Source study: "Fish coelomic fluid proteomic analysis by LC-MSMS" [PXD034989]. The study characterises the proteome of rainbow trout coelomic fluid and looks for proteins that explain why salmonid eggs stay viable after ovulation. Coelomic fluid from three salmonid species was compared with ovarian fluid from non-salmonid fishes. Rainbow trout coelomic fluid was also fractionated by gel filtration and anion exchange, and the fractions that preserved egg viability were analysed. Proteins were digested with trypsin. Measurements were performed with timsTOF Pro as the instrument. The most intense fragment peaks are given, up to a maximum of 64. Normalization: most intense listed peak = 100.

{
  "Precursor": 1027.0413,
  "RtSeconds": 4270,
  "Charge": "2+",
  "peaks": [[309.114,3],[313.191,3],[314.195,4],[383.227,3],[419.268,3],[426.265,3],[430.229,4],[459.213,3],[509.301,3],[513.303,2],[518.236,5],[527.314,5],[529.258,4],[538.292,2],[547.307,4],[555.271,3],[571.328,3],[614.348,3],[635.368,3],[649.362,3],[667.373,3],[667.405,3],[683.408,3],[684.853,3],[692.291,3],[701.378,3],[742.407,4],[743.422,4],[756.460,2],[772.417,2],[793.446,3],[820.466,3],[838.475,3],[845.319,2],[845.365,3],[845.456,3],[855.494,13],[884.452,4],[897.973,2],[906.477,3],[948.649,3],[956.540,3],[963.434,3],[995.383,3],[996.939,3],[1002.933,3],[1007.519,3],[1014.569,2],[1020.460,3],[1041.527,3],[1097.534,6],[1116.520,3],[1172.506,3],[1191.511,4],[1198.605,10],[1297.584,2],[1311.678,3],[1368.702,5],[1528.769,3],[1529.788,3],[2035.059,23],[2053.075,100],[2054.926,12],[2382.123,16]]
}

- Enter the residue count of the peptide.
  Its length is 21 residues.

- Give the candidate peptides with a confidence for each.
  IQALTSAGLTGTGTSFESIAK, probability 0.99

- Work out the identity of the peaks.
  313.191 b3; 426.265 b4; 509.301 b5-H2O; 527.314 b5; 547.307 y5; 614.348 b6; 667.373 b7-H2O; 684.853 y14++; 742.407 b8; 838.475 b9-NH3; 855.494 b9; 897.973 y19-NH3++; 906.477 y19++; 956.540 b10; 1097.534 y11; 1198.605 y12; 1311.678 y13; 1368.702 y14; 2053.075 precursor

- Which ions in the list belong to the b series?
  b3, b4, b5, b6, b8, b9 and b10.

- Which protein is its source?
  deoxyribonuclease II (LOC116064123, A0A8D0AJ26, Sander lucioperca), residues 234 to 254.

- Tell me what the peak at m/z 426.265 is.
  The ion b4 gives the peak at m/z 426.265; it corresponds to the first 4 residues (IQAL), charge 1+.